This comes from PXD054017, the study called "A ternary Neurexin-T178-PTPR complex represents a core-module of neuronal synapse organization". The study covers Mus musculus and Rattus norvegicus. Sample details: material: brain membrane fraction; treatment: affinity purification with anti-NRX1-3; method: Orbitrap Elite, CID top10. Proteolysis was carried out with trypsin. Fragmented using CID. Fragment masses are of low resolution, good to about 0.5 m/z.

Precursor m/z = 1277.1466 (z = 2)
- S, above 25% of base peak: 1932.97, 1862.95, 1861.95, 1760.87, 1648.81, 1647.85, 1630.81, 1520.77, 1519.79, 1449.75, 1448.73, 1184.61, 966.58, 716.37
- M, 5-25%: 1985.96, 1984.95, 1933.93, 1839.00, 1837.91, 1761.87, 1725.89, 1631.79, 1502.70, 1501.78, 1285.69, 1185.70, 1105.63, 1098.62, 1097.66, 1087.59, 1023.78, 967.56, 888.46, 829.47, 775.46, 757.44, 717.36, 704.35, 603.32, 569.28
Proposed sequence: SSYVALATLQAYTSMHLFFQFK
P(correct): 0.99
Formula: C121H177N27O32S
Mass error: +0.5 ppm
Share of listed intensity explained: 98%
Order taken from the database: S1-A5, F19-K22
What each peak is: y4 (569.28) | y5 (716.37) | y6 (829.47) | y7 (966.58) | y8 (1097.66) | y9 (1184.61) | y10 (1285.69) | y11 (1448.73) | y12 (1519.79) | y13 (1647.85) | y14 (1760.87) | y15 (1861.95) | y16 (1932.97) | y17++ (1023.78) | b11 (1105.63) | b17 (1837.91) | b18 (1984.95) | y12-H2O (1501.78) | y12-NH3 (1502.70) | y13-NH3 (1630.81) | b6-H2O (603.32) | b8-H2O (775.46) | b9-H2O (888.46) | b11-H2O (1087.59) | y5 iso1 (717.36) | y7 iso1 (967.56) | y8 iso1 (1098.62) | y9 iso1 (1185.70) | y11 iso1 (1449.75) | y12 iso1 (1520.77) | y13-NH3 iso1 (1631.79) | y13 iso1 (1648.81) | y14 iso1 (1761.87) | b17 iso1 (1839.00) | y15 iso1 (1862.95) | y16 iso1 (1933.93) | b18 iso1 (1985.96)